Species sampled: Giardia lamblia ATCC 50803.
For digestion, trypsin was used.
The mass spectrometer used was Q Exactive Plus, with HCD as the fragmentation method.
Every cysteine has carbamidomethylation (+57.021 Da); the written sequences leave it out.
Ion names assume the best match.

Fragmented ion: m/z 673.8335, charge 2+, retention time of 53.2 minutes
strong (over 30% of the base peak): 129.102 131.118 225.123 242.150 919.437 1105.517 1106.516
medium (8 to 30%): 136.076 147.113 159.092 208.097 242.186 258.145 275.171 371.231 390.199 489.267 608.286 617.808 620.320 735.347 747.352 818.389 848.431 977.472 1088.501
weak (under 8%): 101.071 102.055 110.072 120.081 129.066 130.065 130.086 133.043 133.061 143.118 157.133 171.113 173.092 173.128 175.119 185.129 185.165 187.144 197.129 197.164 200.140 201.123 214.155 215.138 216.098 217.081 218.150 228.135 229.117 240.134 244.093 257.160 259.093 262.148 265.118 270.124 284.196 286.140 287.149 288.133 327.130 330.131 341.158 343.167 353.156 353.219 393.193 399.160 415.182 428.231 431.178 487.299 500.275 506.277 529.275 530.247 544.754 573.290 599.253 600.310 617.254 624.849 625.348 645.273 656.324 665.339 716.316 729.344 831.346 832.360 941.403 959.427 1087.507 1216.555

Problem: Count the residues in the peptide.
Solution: Number of residues: 11.

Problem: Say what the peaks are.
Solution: immonium Q = 101.071 | immonium E = 102.055 | y1-18 = 129.102 | y1-17 = 130.086 | y1 = 147.113 | immonium W = 159.092 | int(TA) = 173.092 | int(EV-28) = 201.123 | a2 = 214.155 | int(DQ-28) = 216.098 | b2-17 = 225.123 | int(EV) = 229.117 | b2 = 242.150 | int(DQ) = 244.093 | y2-18 = 257.160 | y2-17 = 258.145 | int(EE) = 259.093 | int(WT-18) = 270.124 | y2 = 275.171 | int(WT) = 288.133 | int(AEE) = 330.131 | y3 = 390.199 | b3 = 428.231 | int(TAEE) = 431.178 | y4 = 489.267 | b4 = 529.275 | b5 = 600.310 | y10-18^2 = 608.286 | y6 = 747.352 | y7 = 818.389 | y8 = 919.437 | y9-18 = 1087.507 | y9 = 1105.517 | y10-17 = 1216.555

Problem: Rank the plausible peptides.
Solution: LQWTAEEVDQK
Probability correct: 0.99
Apparently also in the isolation window: LKEEIDNLMSR, charge 2, m/z 674.35; its peaks: y1 = 175.119 | b2 = 242.186 | b3 = 371.231 | y3 = 393.193 | b4 = 500.275 | y4 = 506.277 | y5 = 620.320 | y6 = 735.347 | y7 = 848.431 | y8 = 977.472 | y9 = 1106.516